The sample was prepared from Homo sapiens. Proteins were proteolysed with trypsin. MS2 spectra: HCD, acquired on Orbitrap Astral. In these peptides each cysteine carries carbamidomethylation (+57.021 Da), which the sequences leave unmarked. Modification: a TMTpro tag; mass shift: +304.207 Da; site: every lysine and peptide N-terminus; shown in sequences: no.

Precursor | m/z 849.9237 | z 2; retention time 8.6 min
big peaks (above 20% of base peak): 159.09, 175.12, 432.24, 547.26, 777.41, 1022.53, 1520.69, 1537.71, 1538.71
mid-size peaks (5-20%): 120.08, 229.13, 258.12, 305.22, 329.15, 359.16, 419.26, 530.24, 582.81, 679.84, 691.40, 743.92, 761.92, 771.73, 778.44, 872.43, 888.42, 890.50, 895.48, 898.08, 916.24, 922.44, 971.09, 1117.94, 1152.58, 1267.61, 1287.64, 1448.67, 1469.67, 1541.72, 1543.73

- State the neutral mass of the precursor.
  (m/z − 1.00728) × 2 = 1697.833 Da.

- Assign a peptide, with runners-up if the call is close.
  NTQEIFDDWAR (99%)

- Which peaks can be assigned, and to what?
    120.08 Imm-F
  159.09 Imm-W
  175.12 y1
  229.13 y2-NH3
  258.12 internal-WA
  305.22 tag ion
  359.16 internal-TQE
  419.26 b1
  432.24 y3
  530.24 y4-NH3
  547.26 y4
  777.41 b4
  890.50 b5
  922.44 y7
  1152.58 b7
  1267.61 b8